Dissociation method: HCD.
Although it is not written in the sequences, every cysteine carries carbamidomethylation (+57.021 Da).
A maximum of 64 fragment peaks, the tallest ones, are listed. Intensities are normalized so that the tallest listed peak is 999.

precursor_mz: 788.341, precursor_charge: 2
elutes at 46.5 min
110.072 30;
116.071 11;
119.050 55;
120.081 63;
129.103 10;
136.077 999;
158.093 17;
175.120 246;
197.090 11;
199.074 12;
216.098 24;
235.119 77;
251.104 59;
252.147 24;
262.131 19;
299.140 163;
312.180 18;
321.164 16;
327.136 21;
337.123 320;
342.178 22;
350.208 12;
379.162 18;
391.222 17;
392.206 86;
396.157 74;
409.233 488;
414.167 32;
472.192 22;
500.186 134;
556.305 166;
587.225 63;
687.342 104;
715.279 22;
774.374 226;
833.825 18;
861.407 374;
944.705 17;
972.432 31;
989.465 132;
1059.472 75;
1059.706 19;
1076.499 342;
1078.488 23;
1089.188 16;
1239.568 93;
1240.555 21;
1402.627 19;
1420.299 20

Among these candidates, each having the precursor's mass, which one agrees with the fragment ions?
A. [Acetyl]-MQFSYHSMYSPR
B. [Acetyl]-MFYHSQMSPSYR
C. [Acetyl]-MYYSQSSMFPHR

C

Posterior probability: 99%
Peak identities: 110.072 -> imm(H); 120.081 -> imm(F); 136.077 -> imm(Y); 158.093 -> y1-NH3+; 175.120 -> y1+; 216.098 -> int(SQ); 235.119 -> int(PH); 251.104 -> int(YS); 299.140 -> int(YY-CO); 312.180 -> y2+; 327.136 -> int(YY); 337.123 -> b2+; 379.162 -> int(YSQ); 391.222 -> y3-H2O+; 392.206 -> y3-NH3+; 396.157 -> int(YYS-H2O); 409.233 -> y3+; 414.167 -> int(YYS); 472.192 -> a3+; 500.186 -> b3+; 556.305 -> y4+; 587.225 -> b4+; 687.342 -> y5+; 715.279 -> b5+; 774.374 -> y6+; 861.407 -> y7+; 972.432 -> y8-NH3+; 989.465 -> y8+; 1059.472 -> y9-NH3+; 1076.499 -> y9+; 1239.568 -> y10+; 1402.627 -> y11+